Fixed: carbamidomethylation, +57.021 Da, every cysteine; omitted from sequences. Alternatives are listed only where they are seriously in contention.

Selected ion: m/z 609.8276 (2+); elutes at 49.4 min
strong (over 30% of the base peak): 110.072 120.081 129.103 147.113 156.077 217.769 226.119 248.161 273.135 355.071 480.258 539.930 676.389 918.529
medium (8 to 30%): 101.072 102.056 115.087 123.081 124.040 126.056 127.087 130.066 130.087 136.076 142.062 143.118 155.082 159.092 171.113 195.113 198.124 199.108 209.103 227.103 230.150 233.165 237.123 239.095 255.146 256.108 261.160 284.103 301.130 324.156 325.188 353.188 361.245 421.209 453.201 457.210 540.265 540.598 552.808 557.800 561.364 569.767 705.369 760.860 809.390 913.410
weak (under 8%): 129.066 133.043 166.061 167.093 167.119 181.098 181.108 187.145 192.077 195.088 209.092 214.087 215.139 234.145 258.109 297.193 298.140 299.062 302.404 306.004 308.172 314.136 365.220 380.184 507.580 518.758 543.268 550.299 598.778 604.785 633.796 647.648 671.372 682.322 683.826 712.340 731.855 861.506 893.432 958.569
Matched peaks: 129.103 -> y1-H2O; 130.087 -> y1-NH3; 147.113 -> y1; 159.092 -> W immonium; 230.150 -> y2-H2O; 248.161 -> y2; 273.135 -> a2; 284.103 -> b2-NH3; 301.130 -> b2; 361.245 -> y3; 543.268 -> b3; 552.808 -> y8^2; 561.364 -> y5; 676.389 -> y6; 918.529 -> y7
First choice: NWK[+114.0429]DSILTK, 99%
Chemical formula: C54H87N15O17
Calculated mass: 1217.6404 Da
Mass error: +0.2 ppm
Matched intensity: 23%
Cleavages seen: 7 of 8
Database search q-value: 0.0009
Source protein: Calcium-transporting ATPase type 2C member 1 (ATP2C1, P98194)
Residues: 765-773

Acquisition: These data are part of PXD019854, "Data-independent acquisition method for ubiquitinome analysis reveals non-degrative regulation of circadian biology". Source organism: Homo sapiens. Conditions of this sample: strain: U2OS; material: cells; treatment: MG132 (proteasome inhibitor); dose: 10 µM; time: 4 h; medium: DMEM with 10% fetal bovine serum; extract: diGly (K-ε-GG) antibody enrichment; fraction: pool P2. Protease for the digest: trypsin. Mass spectrometer: Q Exactive. Fragmentation method: HCD.